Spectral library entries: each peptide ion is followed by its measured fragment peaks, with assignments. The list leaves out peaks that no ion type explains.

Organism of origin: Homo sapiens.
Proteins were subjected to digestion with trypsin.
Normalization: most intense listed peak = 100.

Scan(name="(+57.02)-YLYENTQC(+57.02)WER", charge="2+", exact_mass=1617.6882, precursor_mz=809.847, peakList=[(193.09, 4, "a1"), (293.11, 4, "internal YE"), (304.16, 7, "y2"), (306.18, 100, "a2"), (334.17, 41, "b2"), (407.15, 3, "internal YEN"), (476.16, 1, "internal C(+57.02)WE"), (490.24, 10, "y3"), (497.23, 21, "b3"), (553.22, 1, "y8-NH3^2"), (598.28, 2, "a4"), (626.27, 14, "b4"), (634.26, 1, "y9-H2O^2"), (634.75, 5, "y9-NH3^2"), (643.26, 6, "y9^2"), (650.27, 15, "y4"), (691.29, 1, "y10-NH3^2"), (699.81, 2, "y10^2"), (740.32, 4, "b5"), (761.30, 1, "y5-NH3"), (778.32, 13, "y5"), (801.33, 6, "precursor-NH3^2"), (841.37, 6, "b6"), (879.37, 11, "y6"), (976.39, 5, "y7-NH3"), (993.41, 22, "y7"), (1104.45, 2, "y8-H2O"), (1105.43, 5, "y8-NH3"), (1122.45, 32, "y8"), (1129.45, 2, "b8"), (1267.51, 2, "y9-H2O"), (1268.50, 7, "y9-NH3"), (1285.52, 66, "y9"), (1398.60, 9, "y10")])
Confidence in the match: probable, 85%